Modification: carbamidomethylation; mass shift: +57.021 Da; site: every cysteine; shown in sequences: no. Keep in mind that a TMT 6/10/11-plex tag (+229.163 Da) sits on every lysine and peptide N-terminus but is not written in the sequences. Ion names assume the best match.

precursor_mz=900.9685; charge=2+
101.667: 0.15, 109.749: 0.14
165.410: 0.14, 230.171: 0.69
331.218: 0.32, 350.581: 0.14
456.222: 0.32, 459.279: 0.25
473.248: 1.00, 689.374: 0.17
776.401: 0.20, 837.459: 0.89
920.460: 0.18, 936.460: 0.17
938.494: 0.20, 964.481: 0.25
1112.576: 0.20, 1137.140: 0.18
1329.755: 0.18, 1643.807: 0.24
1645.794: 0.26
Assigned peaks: 473.248 = y5 | 837.459 = y9 | 938.494 = y10 | 1112.576 = y12 | 331.218 = b1 | 459.279 = b2 | 689.374 = b4 | 776.401 = b5 | 964.481 = b7 | 456.222 = y5-NH3 | 230.171 = tag ion
Best match: TQTESSTPPGIPGGSR [90%]
PTMs: only the fixed ones
Chemical formula: C72[13C]4H126N21[15N]O28
Monoisotopic mass: 1799.9216 Da
Mass error: +0.4 ppm
Explained intensity: 72%
Backbone bonds with an ion: 7 of 15
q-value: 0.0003
Neutral mass: 1799.922 Da
Order not fixed by the main ion series: T3-E4, P8-I11, P12-R16

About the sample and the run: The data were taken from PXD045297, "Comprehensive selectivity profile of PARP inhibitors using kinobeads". The sample under study is from Homo sapiens. The digest was prepared with trypsin.